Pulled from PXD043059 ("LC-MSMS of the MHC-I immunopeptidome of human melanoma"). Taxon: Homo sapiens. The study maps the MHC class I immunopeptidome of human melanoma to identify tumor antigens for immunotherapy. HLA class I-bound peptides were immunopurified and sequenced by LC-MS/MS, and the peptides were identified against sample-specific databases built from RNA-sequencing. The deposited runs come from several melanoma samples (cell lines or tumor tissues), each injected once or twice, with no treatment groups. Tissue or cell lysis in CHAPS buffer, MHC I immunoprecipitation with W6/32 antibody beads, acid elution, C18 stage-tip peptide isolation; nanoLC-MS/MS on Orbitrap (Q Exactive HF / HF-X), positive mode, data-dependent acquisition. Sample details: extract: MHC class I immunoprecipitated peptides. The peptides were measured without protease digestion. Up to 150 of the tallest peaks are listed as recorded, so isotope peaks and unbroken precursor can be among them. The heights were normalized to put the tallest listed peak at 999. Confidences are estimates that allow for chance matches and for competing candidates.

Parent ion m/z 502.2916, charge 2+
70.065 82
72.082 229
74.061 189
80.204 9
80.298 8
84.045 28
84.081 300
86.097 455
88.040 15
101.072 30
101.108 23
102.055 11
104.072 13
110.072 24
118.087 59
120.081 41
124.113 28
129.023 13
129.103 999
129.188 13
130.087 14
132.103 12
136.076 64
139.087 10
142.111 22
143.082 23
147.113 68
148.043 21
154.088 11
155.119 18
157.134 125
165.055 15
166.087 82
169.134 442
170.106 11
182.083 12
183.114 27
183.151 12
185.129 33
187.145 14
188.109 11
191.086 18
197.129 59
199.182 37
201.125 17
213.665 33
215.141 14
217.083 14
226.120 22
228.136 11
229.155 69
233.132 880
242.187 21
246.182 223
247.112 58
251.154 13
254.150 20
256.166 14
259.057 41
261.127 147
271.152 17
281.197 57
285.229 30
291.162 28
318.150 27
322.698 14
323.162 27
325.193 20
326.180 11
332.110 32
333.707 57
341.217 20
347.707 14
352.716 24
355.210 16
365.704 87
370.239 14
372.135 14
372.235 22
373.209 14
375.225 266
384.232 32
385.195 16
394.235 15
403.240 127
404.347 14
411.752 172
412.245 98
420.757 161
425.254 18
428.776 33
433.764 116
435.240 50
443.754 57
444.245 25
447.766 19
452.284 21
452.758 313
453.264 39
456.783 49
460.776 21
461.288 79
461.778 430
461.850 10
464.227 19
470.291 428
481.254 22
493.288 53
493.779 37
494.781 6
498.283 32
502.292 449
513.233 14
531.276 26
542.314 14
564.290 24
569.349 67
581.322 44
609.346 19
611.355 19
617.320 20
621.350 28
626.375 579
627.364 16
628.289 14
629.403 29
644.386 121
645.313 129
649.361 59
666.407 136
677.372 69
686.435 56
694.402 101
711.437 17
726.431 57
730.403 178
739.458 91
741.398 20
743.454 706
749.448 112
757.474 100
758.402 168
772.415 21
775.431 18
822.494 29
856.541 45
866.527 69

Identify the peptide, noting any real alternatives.
M(+15.99)LGGRNIKV
Posterior probability: 99%

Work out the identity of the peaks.
| m/z | ion |
|---|---|
| 233.132 | a2 |
| 743.454 | y7 |
| 86.097 | imm. L/I |
| 502.292 | parent++ |
| 470.291 | parent-CH4SO++ |
| 84.081 | imm. K-NH3 |
| 72.082 | imm. V |
| 246.182 | y2 |
| 730.403 | a7 |
| 758.402 | b7 |
| 261.127 | b2 |
| 645.313 | b6 |
| 694.402 | b7-CH4SO |
| 229.155 | y2-NH3 |
| 197.129 | b2-CH4SO |
| 118.087 | y1 |
| 443.754 | b8++ |
| 726.431 | y7-NH3 |
| 686.435 | y6 |
| 493.288 | parent-H2O++ |
| 435.240 | b8-NH3++ |
| 856.541 | y8 |
| 581.322 | b6-CH4SO |
| 493.779 | parent-NH3++ |
| 428.776 | y8++ |
| 822.494 | b8-CH4SO |
| 629.403 | y5 |
| 323.162 | b6++ |
| 318.150 | b3 |
| 531.276 | b5 |
| 101.108 | imm. K |
| 372.235 | y7++ |
| 254.150 | b3-CH4SO |
| 617.320 | a6 |
| 271.152 | int. GGR |
| 385.195 | int. GGRN |
| 628.289 | b6-NH3 |
| 228.136 | int. LGG |

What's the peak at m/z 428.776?
At m/z 428.776 the ion is y8++, which denotes the last 8 residues (LGGRNIKV), charge 2+.

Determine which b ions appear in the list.
b2, b3, b5, b6, b7 and b8.

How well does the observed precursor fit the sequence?
theoretical_mz=502.2895; error=+4.2 ppm.

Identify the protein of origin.
Poly(U)-binding-splicing factor PUF60 (PUF60, Q9UHX1), residues 194 to 202.